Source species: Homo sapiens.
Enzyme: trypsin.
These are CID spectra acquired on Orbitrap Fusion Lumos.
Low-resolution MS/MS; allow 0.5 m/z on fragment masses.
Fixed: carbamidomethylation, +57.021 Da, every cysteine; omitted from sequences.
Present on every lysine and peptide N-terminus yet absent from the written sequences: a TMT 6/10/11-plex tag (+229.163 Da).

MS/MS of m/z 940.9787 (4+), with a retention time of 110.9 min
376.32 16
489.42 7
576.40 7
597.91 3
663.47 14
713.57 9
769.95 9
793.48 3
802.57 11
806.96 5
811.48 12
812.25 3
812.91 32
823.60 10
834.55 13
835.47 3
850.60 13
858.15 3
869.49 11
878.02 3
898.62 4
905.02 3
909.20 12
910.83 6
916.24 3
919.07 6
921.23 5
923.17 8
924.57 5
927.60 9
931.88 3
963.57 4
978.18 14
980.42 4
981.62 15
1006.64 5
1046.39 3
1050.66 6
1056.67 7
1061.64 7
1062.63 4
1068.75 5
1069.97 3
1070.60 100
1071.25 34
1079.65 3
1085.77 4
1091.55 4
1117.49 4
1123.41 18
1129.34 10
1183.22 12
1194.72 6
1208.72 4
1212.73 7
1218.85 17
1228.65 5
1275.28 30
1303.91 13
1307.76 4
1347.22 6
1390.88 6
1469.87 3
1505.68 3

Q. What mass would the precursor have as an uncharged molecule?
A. 3759.886 Da, i.e. (m/z − 1.00728) × 4.

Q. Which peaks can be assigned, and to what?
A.
- 376.32: y1
- 489.42: y2
- 576.40: y3
- 663.47: y4
- 823.60: y5
- 924.57: y6
- 981.62: y7
- 1212.73: y10
- 811.48: y14^2+
- 713.57: b11^2+
- 769.95: b12^2+
- 834.55: b13^2+
- 878.02: b14^2+
- 978.18: b16^2+
- 1006.64: b17^2+
- 1070.60: b18^2+
- 1183.22: b20^2+
- 1218.85: b21^2+
- 1275.28: b22^2+
- 1347.22: b24^2+
- 1390.88: b25^2+
- 1469.87: b27^2+
- 963.57: y7-H2O
- 1050.66: y8-H2O
- 1194.72: y10-H2O
- 1307.76: y11-H2O
- 1303.91: y24^2+ or b23^2+

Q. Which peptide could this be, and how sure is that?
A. VM[Oxidation]SNLVEHNGVLESEAGQPQALGSSGTCSSLK
How sure: almost certain

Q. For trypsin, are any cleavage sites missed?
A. None were missed.

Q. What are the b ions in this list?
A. b11, b12, b13, b14, b16, b17, b18, b20, b21, b22, b24, b25 and b27.

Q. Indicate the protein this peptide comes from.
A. Ribosomal RNA processing protein 1 homolog B (RRP1B, Q14684), residues 601 to 632.